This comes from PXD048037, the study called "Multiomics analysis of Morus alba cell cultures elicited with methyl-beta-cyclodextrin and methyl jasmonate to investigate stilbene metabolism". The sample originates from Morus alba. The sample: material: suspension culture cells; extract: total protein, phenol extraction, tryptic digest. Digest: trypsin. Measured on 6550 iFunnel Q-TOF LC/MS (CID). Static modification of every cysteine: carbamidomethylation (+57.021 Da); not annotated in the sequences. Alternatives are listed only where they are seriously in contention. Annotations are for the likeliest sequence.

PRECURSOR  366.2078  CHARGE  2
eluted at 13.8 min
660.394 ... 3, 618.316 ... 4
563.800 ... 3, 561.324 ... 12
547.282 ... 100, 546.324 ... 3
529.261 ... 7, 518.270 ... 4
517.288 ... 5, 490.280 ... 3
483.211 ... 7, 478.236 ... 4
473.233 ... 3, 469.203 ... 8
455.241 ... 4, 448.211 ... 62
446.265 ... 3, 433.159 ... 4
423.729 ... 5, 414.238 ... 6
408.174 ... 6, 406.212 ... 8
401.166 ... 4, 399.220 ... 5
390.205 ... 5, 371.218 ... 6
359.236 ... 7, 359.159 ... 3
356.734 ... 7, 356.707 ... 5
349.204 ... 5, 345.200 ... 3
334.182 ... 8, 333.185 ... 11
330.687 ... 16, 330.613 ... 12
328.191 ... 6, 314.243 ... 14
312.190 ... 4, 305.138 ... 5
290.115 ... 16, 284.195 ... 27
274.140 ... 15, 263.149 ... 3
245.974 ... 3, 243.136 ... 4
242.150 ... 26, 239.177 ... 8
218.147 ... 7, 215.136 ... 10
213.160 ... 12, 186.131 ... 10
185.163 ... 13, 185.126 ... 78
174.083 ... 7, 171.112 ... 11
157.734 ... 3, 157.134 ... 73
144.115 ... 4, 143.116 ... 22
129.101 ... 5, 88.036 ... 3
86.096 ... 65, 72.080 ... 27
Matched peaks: y3 +ASR (333.185); y4 +D (448.211); y5 +V (547.282); y5^2 (274.140); y6^2 +L (330.687); b2 +AL (185.126); b3 +V (284.195); b4 +D (399.220); y5-H2O (529.261); a2 (157.134); imm(V) (72.080); imm(L/I) (86.096); b2 13C (186.131)
Call: ALVDASR
P(correct): 0.80
Also possible: none
Precursor neutral mass: 730.401 Da